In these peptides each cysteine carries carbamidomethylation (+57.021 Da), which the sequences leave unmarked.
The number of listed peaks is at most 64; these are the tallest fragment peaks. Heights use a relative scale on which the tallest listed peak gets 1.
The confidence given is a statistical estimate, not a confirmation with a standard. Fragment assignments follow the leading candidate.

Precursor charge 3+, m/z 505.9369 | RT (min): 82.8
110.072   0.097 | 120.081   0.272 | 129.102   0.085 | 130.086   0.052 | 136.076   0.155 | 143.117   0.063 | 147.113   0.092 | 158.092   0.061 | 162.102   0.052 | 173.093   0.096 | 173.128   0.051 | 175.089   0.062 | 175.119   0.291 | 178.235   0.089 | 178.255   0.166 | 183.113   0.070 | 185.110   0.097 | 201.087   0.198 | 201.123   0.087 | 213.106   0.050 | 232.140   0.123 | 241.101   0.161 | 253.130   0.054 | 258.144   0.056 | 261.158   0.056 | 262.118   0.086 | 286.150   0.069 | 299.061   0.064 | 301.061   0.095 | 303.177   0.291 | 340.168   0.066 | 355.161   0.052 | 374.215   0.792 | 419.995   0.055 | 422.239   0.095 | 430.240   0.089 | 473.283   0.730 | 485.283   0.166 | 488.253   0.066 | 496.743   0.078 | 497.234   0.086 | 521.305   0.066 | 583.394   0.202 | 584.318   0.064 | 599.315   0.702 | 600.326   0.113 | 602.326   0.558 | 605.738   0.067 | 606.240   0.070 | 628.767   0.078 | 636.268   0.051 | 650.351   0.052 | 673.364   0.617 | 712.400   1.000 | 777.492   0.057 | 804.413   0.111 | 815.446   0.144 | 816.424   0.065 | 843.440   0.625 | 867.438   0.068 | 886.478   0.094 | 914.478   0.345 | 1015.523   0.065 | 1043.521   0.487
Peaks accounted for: 120.08 (b2-NH3^2), 158.09 (y1-NH3), 173.09 (int. AE-CO), 175.12 (y1), 201.09 (int. AE), 232.14 (y2), 286.15 (y3-NH3), 303.18 (y3), 374.22 (y4), 473.28 (y5), 584.32 (y6-H2O), 599.32 (b5), 602.33 (y6), 673.36 (y7), 712.40 (b6), 815.45 (a7), 843.44 (b7), 886.48 (a8), 914.48 (b8), 1015.52 (a9), 1043.52 (b9)
Shortlist: {"VRVEDLMAEVAAGR": 0.99}
Molecular formula: C63H110N20O21S
Calculated mass: 1514.7875 Da
Precursor error: +0.9 ppm
Cleavages seen: 9 of 13

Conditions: Sampled organism(s): Moorella thermoacetica ATCC 39073. Digestion protease: trypsin. These are HCD spectra acquired on Orbitrap Fusion Lumos.